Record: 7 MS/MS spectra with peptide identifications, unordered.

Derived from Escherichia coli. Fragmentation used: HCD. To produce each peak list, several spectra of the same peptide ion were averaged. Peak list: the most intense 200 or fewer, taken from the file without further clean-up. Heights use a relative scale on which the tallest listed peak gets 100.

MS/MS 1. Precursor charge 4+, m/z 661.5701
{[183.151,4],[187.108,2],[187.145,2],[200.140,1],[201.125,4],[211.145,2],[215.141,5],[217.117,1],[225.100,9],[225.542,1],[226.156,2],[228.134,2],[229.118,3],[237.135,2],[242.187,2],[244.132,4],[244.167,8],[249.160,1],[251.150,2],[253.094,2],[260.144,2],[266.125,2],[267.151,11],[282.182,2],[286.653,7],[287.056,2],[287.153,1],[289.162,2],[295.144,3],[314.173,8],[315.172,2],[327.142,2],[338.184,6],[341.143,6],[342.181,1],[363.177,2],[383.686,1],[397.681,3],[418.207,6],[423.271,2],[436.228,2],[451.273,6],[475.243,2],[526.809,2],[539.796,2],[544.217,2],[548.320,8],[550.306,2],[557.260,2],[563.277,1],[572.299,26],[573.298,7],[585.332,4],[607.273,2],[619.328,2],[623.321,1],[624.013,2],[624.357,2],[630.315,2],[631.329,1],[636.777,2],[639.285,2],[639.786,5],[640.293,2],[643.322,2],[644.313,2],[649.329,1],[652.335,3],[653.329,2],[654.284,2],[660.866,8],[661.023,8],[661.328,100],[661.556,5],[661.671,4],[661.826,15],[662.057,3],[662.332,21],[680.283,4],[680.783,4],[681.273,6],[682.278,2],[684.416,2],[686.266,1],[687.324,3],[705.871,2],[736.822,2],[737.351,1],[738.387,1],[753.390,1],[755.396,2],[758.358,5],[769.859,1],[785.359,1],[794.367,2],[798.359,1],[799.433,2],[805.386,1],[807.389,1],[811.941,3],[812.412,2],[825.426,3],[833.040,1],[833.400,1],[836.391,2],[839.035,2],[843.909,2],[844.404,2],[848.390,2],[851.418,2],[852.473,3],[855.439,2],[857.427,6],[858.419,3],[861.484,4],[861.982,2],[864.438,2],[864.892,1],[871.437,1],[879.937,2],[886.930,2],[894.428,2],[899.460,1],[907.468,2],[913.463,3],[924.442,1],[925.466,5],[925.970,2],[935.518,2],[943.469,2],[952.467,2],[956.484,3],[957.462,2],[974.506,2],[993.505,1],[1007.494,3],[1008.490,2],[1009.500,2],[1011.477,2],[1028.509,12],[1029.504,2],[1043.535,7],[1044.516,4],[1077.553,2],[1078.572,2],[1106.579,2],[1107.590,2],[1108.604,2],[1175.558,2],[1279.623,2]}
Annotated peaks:
338.184 → y2
475.243 → y3
572.299 → y4
286.653 → y4++
687.324 → y5
758.358 → y6
857.427 → y7
956.484 → y8
1043.535 → y9
843.909 → y15++
925.466 → y16++
225.100 → b2
544.217 → b5
681.273 → b6
341.143 → b6++
794.367 → b7
397.681 → b7++
680.283 → b12++
736.822 → b13++
844.404 → b15++
563.277 → b15+++
943.469 → b17++
287.153 → y4++ 13C
573.298 → y4 13C
680.783 → b12++ 13C
682.278 → b6 13C
858.419 → y7 13C
925.970 → y16++ 13C
Best candidate: SHGFDHLYGSEELKSVVADPHYR
Certainty: confident

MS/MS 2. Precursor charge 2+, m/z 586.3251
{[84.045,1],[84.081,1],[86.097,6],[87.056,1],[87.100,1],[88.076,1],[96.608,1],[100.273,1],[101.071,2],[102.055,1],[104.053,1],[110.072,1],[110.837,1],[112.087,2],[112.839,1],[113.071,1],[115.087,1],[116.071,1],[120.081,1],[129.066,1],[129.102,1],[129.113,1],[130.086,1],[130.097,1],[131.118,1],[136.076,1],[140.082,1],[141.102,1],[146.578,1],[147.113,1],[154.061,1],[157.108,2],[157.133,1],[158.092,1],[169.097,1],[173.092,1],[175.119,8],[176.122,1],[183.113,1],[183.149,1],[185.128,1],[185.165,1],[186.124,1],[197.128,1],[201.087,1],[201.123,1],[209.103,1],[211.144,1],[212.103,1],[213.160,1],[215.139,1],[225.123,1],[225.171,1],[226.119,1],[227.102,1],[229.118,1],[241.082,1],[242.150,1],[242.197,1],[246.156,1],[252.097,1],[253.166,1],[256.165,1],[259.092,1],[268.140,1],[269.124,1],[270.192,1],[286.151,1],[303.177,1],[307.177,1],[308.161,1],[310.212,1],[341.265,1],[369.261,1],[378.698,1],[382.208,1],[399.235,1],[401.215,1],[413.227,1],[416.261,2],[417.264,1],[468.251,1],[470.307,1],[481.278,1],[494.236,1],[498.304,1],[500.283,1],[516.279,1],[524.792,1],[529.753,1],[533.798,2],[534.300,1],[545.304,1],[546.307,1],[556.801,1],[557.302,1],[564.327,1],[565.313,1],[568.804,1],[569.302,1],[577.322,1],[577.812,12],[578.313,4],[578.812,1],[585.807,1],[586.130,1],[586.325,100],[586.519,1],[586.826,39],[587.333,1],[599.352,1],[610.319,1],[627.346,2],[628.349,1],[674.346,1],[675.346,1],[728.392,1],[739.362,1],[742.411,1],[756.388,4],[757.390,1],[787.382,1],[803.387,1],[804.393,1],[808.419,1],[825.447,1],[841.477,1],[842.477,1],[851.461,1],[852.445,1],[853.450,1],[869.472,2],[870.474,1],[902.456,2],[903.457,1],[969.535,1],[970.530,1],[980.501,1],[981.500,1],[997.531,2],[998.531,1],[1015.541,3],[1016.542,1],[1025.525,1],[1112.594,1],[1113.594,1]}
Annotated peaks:
175.119 → y1
303.177 → y2
416.261 → y3
545.304 → y4
674.346 → y5
803.387 → y6
902.456 → y7
1015.541 → y8
270.192 → b2
369.261 → b3
498.304 → b4
627.346 → b5
756.388 → b6
378.698 → b6++
869.472 → b7
997.531 → b8
157.108 → y1-H2O
158.092 → y1-NH3
286.151 → y2-NH3
399.235 → y3-NH3
253.166 → b2-NH3
481.278 → b4-NH3
610.319 → b5-NH3
739.362 → b6-NH3
851.461 → b7-H2O
852.445 → b7-NH3
980.501 → b8-NH3
129.113 → a1
242.197 → a2
341.265 → a3
470.307 → a4
599.352 → a5
728.392 → a6
841.477 → a7
969.535 → a8
577.322 → p-H2O++
577.812 → p-NH3++
586.325 → p++
185.165 → int. IV-CO
201.123 → int. VE-CO
213.160 → int. IV
229.118 → int. VE
241.082 → int. EE-H2O
242.150 → int. LQ
259.092 → int. EE
84.045 → immonium E-H2O
86.097 → immonium L/I
101.071 → immonium Q
102.055 → immonium E
112.087 → immonium R-NH3
87.100 → immonium L/I 13C
176.122 → y1 13C
417.264 → y3 13C
546.307 → y4 13C
578.313 → p-NH3++ 13C
578.812 → p-NH3++ 13C2
586.826 → p++ 13C
587.333 → p++ 13C2
628.349 → b5 13C
675.346 → y5 13C
757.390 → b6 13C
804.393 → y6 13C
842.477 → a7 13C
853.450 → b7-NH3 13C
870.474 → b7 13C
903.457 → y7 13C
970.530 → a8 13C
981.500 → b8-NH3 13C
998.531 → b8 13C
1016.542 → y8 13C
Best candidate: RIVEEELQR
Certainty: confident

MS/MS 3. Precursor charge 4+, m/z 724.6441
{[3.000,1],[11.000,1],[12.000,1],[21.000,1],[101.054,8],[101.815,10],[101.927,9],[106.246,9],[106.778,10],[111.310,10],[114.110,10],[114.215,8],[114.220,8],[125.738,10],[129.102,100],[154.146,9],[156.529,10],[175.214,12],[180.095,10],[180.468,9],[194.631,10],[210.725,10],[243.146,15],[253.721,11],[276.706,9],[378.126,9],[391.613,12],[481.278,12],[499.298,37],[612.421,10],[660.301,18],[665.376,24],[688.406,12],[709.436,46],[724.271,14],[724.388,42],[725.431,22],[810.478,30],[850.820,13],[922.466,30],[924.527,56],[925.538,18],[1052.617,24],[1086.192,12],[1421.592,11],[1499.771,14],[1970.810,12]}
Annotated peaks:
665.376 → y6
922.466 → y8
499.298 → b5
709.436 → b7
810.478 → b8
924.527 → b9
1052.617 → b10
1499.771 → y14-H2O
481.278 → b5-H2O
243.146 → int. NK
925.538 → b9 13C
Best candidate: RLAASPLTNKPQTPSRPASEQPPAQPR
Certainty: fairly confident

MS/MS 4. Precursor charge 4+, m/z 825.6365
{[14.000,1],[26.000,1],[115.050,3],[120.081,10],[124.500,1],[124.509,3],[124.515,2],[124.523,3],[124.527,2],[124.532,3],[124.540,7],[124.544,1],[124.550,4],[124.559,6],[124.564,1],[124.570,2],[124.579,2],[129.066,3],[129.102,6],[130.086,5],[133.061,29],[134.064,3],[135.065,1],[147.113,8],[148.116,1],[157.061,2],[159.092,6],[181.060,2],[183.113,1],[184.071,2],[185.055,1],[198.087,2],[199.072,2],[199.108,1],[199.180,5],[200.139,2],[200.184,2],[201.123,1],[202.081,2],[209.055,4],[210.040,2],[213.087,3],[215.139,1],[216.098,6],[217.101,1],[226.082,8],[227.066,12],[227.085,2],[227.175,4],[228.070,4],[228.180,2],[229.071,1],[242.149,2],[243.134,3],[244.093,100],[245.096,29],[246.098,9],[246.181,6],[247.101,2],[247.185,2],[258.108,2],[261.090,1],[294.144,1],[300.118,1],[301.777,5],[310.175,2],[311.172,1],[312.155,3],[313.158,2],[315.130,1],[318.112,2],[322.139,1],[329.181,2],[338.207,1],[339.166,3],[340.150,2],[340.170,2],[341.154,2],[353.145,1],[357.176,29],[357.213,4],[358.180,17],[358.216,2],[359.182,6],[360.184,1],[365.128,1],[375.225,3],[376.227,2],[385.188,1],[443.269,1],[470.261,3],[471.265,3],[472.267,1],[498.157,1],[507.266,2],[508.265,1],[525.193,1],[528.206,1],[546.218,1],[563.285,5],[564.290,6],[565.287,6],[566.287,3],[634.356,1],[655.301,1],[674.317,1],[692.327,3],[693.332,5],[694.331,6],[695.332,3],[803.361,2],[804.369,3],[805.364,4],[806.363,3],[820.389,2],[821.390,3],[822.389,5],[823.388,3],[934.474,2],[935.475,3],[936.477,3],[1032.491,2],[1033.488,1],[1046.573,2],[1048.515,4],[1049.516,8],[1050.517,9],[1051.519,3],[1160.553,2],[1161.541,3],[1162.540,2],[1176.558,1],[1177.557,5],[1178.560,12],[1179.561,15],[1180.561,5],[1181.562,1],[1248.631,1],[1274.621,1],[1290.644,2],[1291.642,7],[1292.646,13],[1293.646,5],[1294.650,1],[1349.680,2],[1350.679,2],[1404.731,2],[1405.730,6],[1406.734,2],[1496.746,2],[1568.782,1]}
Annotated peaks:
147.113 → y1
310.175 → y2
634.356 → y5
1046.573 → y9
1248.631 → y11
1349.680 → y12
1496.746 → y13
202.081 → b2
546.218 → b5
129.102 → y1-H2O
130.086 → y1-NH3
1176.558 → y21-H2O++
184.071 → b2-H2O
185.055 → b2-NH3
528.206 → b5-H2O
120.081 → immonium F
159.092 → immonium W
148.116 → y1 13C
1350.679 → y12 13C
Best candidate: SNNTEPTWFPDSQN(deam)LAFTSDQAGRPQVYK
Certainty: fairly confident

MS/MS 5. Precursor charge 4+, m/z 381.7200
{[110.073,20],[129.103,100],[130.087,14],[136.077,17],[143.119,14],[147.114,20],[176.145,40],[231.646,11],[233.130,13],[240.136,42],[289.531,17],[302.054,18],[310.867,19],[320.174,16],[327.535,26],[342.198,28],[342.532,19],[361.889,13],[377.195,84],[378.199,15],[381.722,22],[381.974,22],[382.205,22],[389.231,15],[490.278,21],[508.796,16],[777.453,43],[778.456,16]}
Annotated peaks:
147.114 → y1
777.453 → y6
389.231 → y6++
320.174 → b2
377.195 → b3
490.278 → b4
129.103 → y1-H2O
130.087 → y1-NH3
508.796 → y8-H2O++
381.722 → p++++
136.077 → immonium Y
378.199 → b3 13C
381.974 → p++++ 13C
778.456 → y6 13C
Best candidate: RYGIEKPYEKLK
Certainty: fairly confident

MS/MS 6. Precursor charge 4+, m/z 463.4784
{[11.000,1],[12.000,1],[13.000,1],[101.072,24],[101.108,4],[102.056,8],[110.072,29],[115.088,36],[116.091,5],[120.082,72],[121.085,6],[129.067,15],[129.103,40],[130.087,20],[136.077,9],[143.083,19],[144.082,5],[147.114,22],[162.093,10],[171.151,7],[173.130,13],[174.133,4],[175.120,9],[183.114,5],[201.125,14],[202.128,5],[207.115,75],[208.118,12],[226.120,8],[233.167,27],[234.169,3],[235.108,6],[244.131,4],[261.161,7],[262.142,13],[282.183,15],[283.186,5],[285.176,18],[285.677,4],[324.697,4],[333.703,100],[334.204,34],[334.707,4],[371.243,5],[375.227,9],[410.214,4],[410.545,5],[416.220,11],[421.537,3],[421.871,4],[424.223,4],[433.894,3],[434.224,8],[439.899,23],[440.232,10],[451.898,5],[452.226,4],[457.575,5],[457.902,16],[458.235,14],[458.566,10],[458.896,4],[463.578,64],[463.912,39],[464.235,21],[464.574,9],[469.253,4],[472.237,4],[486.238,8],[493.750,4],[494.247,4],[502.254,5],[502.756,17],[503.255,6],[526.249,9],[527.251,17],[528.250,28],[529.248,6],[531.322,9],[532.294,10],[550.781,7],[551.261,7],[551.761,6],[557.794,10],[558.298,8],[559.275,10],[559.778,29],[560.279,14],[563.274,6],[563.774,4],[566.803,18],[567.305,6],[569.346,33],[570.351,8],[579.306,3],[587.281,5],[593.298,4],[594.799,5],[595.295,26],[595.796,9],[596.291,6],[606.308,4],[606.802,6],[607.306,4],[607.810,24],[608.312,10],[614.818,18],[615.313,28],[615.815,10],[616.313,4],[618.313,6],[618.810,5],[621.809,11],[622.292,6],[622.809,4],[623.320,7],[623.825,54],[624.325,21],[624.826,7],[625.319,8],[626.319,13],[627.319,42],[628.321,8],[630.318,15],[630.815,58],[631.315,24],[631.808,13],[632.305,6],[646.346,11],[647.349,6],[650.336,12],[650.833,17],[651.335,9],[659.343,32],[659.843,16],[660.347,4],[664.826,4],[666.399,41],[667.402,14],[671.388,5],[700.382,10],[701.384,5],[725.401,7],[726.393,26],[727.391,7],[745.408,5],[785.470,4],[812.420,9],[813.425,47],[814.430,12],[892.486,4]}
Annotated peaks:
147.114 → y1
262.142 → y2
375.227 → y3
531.322 → y5
646.346 → y6
745.408 → y7
892.486 → y8
235.108 → b2
129.103 → y1-H2O
130.087 → y1-NH3
244.131 → y2-H2O
207.115 → a2
101.108 → immonium K
102.056 → immonium E
110.072 → immonium H
120.082 → immonium F
121.085 → immonium F 13C
208.118 → a2 13C
647.349 → y6 13C
Best candidate: SFGAEDSHKFVN(deam)GVLDK
Certainty: confident

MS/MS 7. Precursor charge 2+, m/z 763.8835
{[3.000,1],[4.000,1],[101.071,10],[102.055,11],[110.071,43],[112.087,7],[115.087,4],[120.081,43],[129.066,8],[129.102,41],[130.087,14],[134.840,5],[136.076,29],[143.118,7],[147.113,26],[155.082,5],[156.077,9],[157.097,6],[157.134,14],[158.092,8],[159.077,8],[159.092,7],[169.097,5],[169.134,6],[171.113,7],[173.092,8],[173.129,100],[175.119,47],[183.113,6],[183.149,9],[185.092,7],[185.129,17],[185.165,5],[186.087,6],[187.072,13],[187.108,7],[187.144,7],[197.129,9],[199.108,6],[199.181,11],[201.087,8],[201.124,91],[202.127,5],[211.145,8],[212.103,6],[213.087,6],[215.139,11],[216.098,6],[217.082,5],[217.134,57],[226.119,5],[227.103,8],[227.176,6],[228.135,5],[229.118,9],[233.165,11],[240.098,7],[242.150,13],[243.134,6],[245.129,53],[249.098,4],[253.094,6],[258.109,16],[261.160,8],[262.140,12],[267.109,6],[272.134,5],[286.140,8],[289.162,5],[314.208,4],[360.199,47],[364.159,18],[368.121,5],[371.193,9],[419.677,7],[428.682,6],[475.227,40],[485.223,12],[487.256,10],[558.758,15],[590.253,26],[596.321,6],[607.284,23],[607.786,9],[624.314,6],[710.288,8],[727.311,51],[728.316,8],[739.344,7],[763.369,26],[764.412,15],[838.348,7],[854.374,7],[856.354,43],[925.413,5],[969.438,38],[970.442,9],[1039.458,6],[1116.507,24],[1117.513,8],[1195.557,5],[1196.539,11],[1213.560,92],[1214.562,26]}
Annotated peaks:
175.119 → y1
289.162 → y2
360.199 → y3
475.227 → y4
590.253 → y5
727.311 → y6
364.159 → y6++
856.354 → y7
428.682 → y7++
969.438 → y8
485.223 → y8++
1116.507 → y9
558.758 → y9++
1213.560 → y10
607.284 → y10++
201.124 → b2
314.208 → b3
158.092 → y1-NH3
272.134 → y2-NH3
710.288 → y6-NH3
838.348 → y7-H2O
419.677 → y7-H2O++
1195.557 → y10-H2O
1196.539 → y10-NH3
183.113 → b2-H2O
173.129 → a2
159.077 → int. DA-CO
183.149 → int. IP-CO
186.087 → int. AN
187.072 → int. DA
199.181 → int. LI-CO
211.145 → int. IP
215.139 → int. LE-CO
217.134 → int. PF-CO
227.176 → int. LI
233.165 → int. FL-CO
243.134 → int. LE
245.129 → int. PF
249.098 → int. EH-H2O
253.094 → int. HD
261.160 → int. FL
267.109 → int. EH
368.121 → int. HDD
487.256 → int. PFLE
624.314 → int. PFLEH
739.344 → int. PFLEHD
102.055 → immonium E
110.071 → immonium H
112.087 → immonium R-NH3
120.081 → immonium F
202.127 → b2 13C
607.786 → y10++ 13C
728.316 → y6 13C
970.442 → y8 13C
1117.513 → y9 13C
1214.562 → y10 13C
Best candidate: SLIPFLEHDDANR
Certainty: confident